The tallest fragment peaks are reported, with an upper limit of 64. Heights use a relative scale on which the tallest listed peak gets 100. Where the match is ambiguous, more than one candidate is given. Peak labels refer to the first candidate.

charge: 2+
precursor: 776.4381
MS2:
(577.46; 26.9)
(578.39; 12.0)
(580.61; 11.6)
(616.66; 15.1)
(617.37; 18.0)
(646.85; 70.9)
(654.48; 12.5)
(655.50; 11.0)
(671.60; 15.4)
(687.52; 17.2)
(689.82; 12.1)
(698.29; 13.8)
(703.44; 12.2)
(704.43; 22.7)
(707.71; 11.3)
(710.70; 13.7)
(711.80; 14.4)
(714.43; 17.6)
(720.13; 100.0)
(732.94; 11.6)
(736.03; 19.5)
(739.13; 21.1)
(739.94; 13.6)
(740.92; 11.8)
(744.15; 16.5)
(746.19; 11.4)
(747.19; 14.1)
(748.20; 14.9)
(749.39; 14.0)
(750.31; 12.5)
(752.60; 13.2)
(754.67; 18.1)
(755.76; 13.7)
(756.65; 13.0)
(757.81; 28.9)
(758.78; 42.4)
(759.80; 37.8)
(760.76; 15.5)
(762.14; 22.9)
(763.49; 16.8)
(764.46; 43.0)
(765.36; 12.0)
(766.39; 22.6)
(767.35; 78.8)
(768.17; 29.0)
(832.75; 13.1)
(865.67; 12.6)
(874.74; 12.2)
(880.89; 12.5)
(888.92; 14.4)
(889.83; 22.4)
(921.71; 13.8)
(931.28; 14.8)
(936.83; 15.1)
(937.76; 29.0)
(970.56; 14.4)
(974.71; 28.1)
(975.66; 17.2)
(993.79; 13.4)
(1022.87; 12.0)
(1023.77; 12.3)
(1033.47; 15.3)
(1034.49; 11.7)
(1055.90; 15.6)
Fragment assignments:
687.52,y7
720.13,y13^2
752.60,b6
767.35,prec-H2O^2
Best candidate: IPLYQHIANLAGNK [0.95]
Chemical formula: C71H114N20O19 | Precursor error: +3.0 ppm | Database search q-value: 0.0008 | Protein: phosphopyruvate hydratase (SELMODRAFT_120189, D8SMH9) | Taxon: Selaginella moellendorffii | Measured neutral mass: 1550.862 Da | Residues whose order the peaks leave open: P2-H6, A8-K14

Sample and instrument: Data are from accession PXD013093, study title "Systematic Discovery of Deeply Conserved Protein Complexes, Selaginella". The biological material was derived from Selaginella moellendorffii. Sample details: run type: fraction series; material: green tissue; extract: native protein extract, size exclusion chromatography; fraction: SEC fraction 23. The proteins underwent trypsin digestion. Mass spectrometer used: Orbitrap Fusion Lumos. The fragment scans are low resolution (about ±0.5 m/z).